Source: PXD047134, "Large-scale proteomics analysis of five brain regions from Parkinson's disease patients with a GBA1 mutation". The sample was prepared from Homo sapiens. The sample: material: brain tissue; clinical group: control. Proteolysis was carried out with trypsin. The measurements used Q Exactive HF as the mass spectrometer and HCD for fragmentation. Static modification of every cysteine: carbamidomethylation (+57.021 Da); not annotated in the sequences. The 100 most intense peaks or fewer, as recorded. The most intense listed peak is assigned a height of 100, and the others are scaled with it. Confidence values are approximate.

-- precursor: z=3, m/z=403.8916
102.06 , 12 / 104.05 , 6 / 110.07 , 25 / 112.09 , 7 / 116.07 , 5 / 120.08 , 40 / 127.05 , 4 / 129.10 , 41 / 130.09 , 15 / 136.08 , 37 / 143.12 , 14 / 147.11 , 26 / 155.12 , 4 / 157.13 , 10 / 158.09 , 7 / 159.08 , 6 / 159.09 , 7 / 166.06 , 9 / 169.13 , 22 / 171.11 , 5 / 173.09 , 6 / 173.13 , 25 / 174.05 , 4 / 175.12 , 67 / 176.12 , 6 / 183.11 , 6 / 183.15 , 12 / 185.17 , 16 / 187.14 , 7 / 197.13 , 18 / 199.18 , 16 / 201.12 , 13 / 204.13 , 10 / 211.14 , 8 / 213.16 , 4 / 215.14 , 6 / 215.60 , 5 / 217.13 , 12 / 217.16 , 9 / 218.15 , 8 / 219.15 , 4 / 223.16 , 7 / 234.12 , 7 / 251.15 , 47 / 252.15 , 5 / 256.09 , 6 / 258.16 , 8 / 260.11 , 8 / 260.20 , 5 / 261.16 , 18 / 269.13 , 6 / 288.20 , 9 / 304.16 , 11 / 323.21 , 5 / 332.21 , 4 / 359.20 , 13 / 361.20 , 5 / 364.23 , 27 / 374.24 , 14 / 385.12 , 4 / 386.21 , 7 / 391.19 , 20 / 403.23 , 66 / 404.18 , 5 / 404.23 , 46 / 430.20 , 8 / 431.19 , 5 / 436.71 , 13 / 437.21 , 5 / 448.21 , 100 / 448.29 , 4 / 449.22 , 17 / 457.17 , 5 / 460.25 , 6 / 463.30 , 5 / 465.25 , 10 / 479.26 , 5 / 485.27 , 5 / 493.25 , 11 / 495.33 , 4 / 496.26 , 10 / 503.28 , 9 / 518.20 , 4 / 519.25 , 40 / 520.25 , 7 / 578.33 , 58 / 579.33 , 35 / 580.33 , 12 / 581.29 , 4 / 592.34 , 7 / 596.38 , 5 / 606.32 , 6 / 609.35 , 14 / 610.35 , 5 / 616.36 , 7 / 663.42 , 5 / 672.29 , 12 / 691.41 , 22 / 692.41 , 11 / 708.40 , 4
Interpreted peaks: 175.12 (y1+ +R), 304.16 (y2+ +E), 391.19 (y3+ +S), 448.21 (y4+ +G), 519.25 (y5+ +A), 251.15 (b2+ +LH), 364.23 (b3+ +L), 463.30 (b4+ +V), 578.33 (b5+ +D), 691.41 (b6+ +L), 158.09 (y1-NH3+), 430.20 (y4-H2O+), 431.19 (y4-NH3+), 215.60 (y4-H2O++), 223.16 (a2+), 663.42 (a6+), 465.25 (HLVD internal), 102.06 (imm. E), 110.07 (imm. H), 112.09 (imm. R-NH3), 176.12 (y1+ isotope), 252.15 (b2+ isotope), 449.22 (y4+ isotope), 520.25 (y5+ isotope), 579.33 (b5+ isotope), 580.33 (b5+ 2nd isotope), 692.41 (b6+ isotope)
Best match: LHLVDLAGSER, very high, 98%
PTMs: none
Molecular formula: C52H88N16O17
Calculated monoisotopic mass: 1208.6513 Da
Precursor error: +1.3 ppm
Order not shown by the fragments: L1-H2
Likely co-fragmented peptide: GIKPVTLELGGK (3+), giving 147.11 (y1+), 171.11 (b2+), 204.13 (y2+), 261.16 (y3+), 374.24 (y4+), 495.33 (b5+), 503.28 (y5+), 596.38 (b6+), 616.36 (y6+)